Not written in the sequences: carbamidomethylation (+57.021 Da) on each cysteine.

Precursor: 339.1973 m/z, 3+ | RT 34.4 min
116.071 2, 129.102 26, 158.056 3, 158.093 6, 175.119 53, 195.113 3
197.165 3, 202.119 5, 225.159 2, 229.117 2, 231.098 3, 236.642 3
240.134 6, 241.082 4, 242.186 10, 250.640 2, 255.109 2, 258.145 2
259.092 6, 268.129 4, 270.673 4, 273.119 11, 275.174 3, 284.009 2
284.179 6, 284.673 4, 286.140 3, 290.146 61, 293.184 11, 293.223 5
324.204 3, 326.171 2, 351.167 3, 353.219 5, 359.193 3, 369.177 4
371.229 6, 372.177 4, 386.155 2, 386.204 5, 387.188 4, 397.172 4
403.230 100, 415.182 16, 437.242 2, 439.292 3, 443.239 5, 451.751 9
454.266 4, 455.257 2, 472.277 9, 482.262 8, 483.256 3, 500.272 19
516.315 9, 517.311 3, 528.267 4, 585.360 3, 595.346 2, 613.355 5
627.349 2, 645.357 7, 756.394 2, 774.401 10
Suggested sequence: LKEEILN[Deamidated]R
Confidence: 99%
Next best: -
Calculated mass: 1014.5710 Da
Explained intensity: 74%
Observed mass: 1014.570 Da
Order taken from the database: none
What each peak is:
y1-NH3+ 158.093
y1+ 175.119
y3++ 202.119
b2-NH3+ 225.159
internal-LN[Deamidated] 229.117
internal-EE-CO 231.098
internal-KE-H2O 240.134
internal-EE-H2O 241.082
b2+ 242.186
b4++ 250.640
internal-KE 258.145
internal-EE 259.092
y2-NH3+ 273.119
y2+ 290.146
b3-H2O+ 353.219
internal-KEE-H2O 369.177
b3+ 371.229
internal-EEI 372.177
y3-NH3+ 386.204
internal-KEE 387.188
y3+ 403.230
y7-NH3++ 443.239
y7++ 451.751
a4+ 472.277
b4-H2O+ 482.262
b4+ 500.272
y4+ 516.315
a5+ 585.360
b5-H2O+ 595.346
b5+ 613.355
y5-H2O+ 627.349
y5+ 645.357
y6-H2O+ 756.394
y6+ 774.401

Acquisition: This one is from Homo sapiens. Peptides were generated by digestion with trypsin. Method used for fragmentation: HCD.